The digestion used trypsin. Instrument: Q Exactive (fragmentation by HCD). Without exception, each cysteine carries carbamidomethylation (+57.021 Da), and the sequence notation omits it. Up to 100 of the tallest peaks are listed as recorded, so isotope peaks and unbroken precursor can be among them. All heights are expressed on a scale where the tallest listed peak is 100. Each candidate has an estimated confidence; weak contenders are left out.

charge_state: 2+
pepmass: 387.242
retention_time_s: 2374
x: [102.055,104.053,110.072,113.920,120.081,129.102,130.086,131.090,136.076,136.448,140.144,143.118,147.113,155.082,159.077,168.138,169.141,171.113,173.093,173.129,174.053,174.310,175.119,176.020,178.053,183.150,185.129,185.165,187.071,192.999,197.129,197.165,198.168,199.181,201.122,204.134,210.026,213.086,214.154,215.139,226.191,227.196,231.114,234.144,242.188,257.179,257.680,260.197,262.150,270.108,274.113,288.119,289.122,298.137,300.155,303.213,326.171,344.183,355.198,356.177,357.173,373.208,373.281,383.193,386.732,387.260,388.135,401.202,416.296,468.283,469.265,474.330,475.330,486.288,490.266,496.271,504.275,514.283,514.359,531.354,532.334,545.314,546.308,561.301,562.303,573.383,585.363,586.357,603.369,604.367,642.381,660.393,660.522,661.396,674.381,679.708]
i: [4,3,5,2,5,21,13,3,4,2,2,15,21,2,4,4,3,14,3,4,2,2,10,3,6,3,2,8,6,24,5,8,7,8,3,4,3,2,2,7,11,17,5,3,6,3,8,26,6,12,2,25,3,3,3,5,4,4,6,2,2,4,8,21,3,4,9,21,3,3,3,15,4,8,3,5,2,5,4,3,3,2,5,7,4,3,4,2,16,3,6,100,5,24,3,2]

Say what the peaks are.
y_6 at 660.393, y_2 at 260.197, int. GET at 288.119, y_6 M+1 at 661.396, y_1-H2O at 129.102, b_4 at 401.202, y_1 at 147.113, b_4-H2O at 383.193, y_5 at 603.369, y_4 at 474.330, a_2 at 143.118, b_2 at 171.113, y_1-NH3 at 130.086, int. GET-H2O at 270.108, y_3 at 373.281, int. TL at 215.139, y_6-H2O at 642.381, int. GE at 187.071, y_2-H2O at 242.188, b_5 at 514.283, int. TL-H2O at 197.129, a_4 at 373.208, int. ETL-H2O at 326.171, int. ETL at 344.183, E immonium at 102.055, y_5-H2O at 585.363, y_4 M+1 at 475.330, int. GE-CO at 159.077, y_5 M+1 at 604.367, int. GET M+1 at 289.122, b_3 at 300.155, y_1-NH3 M+1 at 131.090

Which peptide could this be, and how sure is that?
1. LGETLLK (confidence 99%)

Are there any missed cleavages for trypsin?
Zero missed sites.